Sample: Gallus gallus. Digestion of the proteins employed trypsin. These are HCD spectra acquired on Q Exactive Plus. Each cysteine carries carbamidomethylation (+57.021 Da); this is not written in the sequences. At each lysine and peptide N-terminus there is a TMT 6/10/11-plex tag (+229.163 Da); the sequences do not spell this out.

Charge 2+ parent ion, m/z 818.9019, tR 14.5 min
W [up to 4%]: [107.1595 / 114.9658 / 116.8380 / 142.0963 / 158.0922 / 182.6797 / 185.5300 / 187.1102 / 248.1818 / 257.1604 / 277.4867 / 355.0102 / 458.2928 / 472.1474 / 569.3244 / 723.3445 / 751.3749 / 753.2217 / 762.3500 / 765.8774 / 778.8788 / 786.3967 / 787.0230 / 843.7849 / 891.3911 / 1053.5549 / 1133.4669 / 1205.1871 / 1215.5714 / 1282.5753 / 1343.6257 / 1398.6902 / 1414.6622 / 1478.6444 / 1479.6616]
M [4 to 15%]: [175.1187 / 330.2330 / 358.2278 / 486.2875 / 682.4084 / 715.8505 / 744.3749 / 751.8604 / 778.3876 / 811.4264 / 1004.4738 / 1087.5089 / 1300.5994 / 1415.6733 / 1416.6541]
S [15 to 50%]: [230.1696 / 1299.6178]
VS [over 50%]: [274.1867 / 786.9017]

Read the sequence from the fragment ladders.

Given a precursor m/z of 818.9019 and a charge of 2+, the neutral mass equals 1635.789 Da.

y ladder as read from the C-terminus, with water plus a proton (19.018) as the base:
y1 175.1187: +156.1009 = R
y2 274.1867: +99.0680 = V
y ion 762.3500: +488.1633 = residues not identified by this step
y ion 891.3911: +129.0411 = E
y ion 1004.4738: +113.0827 = L/I
Spacing between the final y ion and MH+: 632.32 = residues not identified by this step

Start at 1.007 (a proton) and follow the b series from the N-terminus:
b1 358.2278: +357.2205 = Q with the terminal +229.16
b2 486.2875: +128.0597 = Q

The complement of y 1004.4738 lies 147.04 from b 486.2875: M(+15.99)

The steps fix QQM[Oxidation]LE(488.1633 Da)VR, where a mass stands for residues that they leave open. Leu and Ile weigh the same, so both are written L.

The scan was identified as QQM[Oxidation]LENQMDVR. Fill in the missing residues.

NQMD accounts for the 488.1633 gap (calc. 488.169).
Peptide mass: 1635.791 Da (calculated).

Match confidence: high, 99%
Peak assignments: 158.09: y(1)-17, 175.12: y(1), 230.17: cleaved tag, 257.16: y(2)-17, 274.19: y(2), 330.23: a(1), 358.23: b(1), 458.29: a(2), 486.29: b(2), 569.32: b(3)-64, 682.41: b(4)-64, 762.35: y(6), 786.90: precursor-64(2+), 891.39: y(7), 1004.47: y(8), 1053.55: b(7)-64, 1215.57: y(10)-64, 1299.62: b(9)-64, 1398.69: b(10)-64